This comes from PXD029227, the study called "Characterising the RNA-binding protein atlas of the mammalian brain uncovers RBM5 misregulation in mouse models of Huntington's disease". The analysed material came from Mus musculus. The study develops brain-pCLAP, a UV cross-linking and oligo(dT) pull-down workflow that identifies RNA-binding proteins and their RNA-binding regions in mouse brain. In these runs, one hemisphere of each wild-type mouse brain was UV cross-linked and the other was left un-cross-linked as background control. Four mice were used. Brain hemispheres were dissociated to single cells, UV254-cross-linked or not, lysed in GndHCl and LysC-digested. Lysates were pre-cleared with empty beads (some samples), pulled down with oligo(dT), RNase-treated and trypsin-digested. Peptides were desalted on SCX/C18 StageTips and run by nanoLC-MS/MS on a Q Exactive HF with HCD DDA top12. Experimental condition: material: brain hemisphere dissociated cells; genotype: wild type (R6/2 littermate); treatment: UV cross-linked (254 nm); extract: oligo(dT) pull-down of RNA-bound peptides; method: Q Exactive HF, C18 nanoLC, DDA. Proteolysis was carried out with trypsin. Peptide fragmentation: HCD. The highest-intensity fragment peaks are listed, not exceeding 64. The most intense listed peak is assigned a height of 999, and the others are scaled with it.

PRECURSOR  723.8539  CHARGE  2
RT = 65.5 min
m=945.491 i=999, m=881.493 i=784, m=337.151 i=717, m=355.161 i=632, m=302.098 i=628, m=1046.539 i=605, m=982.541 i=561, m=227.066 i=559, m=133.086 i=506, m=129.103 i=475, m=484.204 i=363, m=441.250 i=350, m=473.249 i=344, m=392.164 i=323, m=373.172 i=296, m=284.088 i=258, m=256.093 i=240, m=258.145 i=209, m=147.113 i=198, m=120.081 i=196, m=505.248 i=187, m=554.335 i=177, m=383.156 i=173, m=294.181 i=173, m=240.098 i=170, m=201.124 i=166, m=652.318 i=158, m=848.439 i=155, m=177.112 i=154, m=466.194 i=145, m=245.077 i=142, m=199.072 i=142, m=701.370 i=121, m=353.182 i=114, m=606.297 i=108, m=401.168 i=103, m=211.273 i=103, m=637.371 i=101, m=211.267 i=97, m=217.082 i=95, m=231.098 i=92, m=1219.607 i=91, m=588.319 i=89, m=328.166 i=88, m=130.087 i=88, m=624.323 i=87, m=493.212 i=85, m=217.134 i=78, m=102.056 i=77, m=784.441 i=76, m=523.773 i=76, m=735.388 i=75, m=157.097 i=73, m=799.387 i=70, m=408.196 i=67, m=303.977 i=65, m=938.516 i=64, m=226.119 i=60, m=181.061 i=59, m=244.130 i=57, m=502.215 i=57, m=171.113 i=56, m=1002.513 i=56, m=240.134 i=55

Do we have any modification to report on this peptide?
Yes. Mods: oxidation on M8.

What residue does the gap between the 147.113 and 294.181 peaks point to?
Between the peaks lies a gap of 147.068, matching phenylalanine (F), for which the residue mass is 147.068.

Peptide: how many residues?
Peptide length = 12 residues.

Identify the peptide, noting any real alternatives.
EDGVTPFM[Oxidation]IFFK (99%)

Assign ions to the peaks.
945.491 y7; 881.493 y7-CH4SO; 302.098 b3; 1046.539 y8; 982.541 y8-CH4SO; 227.066 b2-H2O; 129.103 y1-H2O; 484.204 b5-H2O; 441.250 y3; 473.249 y7^2; 392.164 int PFM[Oxidation]; 373.172 a4; 284.088 b3-H2O; 258.145 int GVT; 147.113 y1; 120.081 imm(F); 505.248 int PFM[Oxidation]I; 554.335 y4; 383.156 b4-H2O; 294.181 y2; 201.124 int VT; 652.318 int PFM[Oxidation]IF; 848.439 y6; 245.077 b2; 701.370 y5; 401.168 b4; 637.371 y5-CH4SO; 217.082 a2; 130.087 y1-NH3; 493.212 int TPFM[Oxidation]; 102.056 a1; 784.441 y6-CH4SO; 523.773 y8^2; 157.097 int GV; 799.387 int PFM[Oxidation]IFF; 408.196 int FM[Oxidation]I; 502.215 b5; 240.134 int GVT-H2O

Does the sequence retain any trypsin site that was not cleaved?
There are none.

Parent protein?
Translationally-controlled tumor protein (Tpt1, P63028), residues 153 to 164.

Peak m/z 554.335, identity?
m/z 554.335 is assigned as y4, that is, the last 4 residues (IFFK), charge 1+.

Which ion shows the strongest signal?
mz=945.491; ion=y7; description=the last 7 residues (PFMIFFK), charge 1+